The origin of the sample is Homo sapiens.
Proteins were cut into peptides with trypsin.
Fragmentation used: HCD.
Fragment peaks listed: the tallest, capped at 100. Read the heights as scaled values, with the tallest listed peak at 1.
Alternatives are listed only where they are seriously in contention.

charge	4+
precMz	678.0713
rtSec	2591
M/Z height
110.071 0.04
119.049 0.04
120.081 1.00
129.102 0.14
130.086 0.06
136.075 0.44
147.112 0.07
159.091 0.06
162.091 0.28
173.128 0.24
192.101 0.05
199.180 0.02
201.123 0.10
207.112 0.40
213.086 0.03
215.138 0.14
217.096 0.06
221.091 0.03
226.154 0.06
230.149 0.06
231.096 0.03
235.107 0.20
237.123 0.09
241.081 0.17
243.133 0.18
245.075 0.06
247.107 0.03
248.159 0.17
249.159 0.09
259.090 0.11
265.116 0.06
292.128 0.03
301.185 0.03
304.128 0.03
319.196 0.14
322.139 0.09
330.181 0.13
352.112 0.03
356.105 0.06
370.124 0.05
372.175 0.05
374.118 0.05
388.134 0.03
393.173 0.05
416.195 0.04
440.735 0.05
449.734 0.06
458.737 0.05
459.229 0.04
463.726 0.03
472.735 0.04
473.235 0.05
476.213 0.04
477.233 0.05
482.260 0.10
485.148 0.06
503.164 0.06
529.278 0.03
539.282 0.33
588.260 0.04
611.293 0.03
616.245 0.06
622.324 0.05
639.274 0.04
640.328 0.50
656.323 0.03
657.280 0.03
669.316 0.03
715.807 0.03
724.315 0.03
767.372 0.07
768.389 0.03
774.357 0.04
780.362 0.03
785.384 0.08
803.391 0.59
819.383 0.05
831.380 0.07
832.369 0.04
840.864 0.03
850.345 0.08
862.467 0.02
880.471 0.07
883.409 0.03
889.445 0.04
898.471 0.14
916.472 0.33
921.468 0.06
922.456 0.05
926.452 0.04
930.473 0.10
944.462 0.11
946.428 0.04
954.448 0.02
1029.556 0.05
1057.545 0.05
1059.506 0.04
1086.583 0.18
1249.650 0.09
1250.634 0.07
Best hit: FSIEEEDPKM[+15.9949]HTYGIIYTGYATK - confident
Mods: oxidation on M10
Share of listed intensity explained: 79%
Protein: Fibronectin type 3 and ankyrin repeat domains protein 1 (FANK1, Q8TC84)
Position in protein: 47-69
Taxon: Homo sapiens
Precursor neutral mass: 2708.256 Da
Stretches of unproven order: F1-S2, I3-E4, E5-D7, P8-T12
Matched peaks: 147.112 [y1]; 248.159 [y2]; 319.196 [y3]; 482.260 [y4]; 539.282 [y5]; 640.328 [y6]; 803.391 [y7]; 916.472 [y8]; 458.737 [y8 2+]; 1029.556 [y9]; 1086.583 [y10]; 1249.650 [y11]; 930.473 [y16 2+]; 235.107 [b2]; 477.233 [b4]; 850.345 [b7]; 840.864 [b14 2+]; 129.102 [y1-H2O]; 130.086 [y1-NH3]; 230.149 [y2-H2O]; 301.185 [y3-H2O]; 622.324 [y6-H2O]; 785.384 [y7-H2O]; 898.471 [y8-H2O]; 449.734 [y8-H2O 2+]; 921.468 [y16-H2O 2+]; 217.096 [b2-H2O]; 330.181 [b3-H2O]; 459.229 [b4-H2O]; 588.260 [b5-H2O]; 207.112 [a2]; 173.128 [int(SI-CO)]; 201.123 [int(SI)]; 213.086 [int(DP)]; 215.138 [int(IE-CO)]; 221.091 [int(YG)]; 226.154 [int(PK)]; 231.096 [int(EE-CO)]; 237.123 [int(TY-CO)]; 241.081 [int(EE-H2O)]; 243.133 [int(IE)]; 245.075 [int(ED)]; 247.107 [int(TY-H2O)]; 259.090 [int(EE)]; 265.116 [int(TY)]; 292.128 [int(GYA)]; 304.128 [int(TYG-H2O)]; 322.139 [int(TYG)]; 356.105 [int(EED-H2O)]; 370.124 [int(EEE-H2O)]; 372.175 [int(IEE)]; 374.118 [int(EED)]; 388.134 [int(EEE)]; 393.173 [int(TGYA)]; 503.164 [int(EEED)]; 611.293 [int(PKM[+15.9949]HT)]; 774.357 [int(PKM[+15.9949]HTY)]; 110.071 [imm(H)]; 120.081 [imm(F)]; 136.075 [imm(Y)]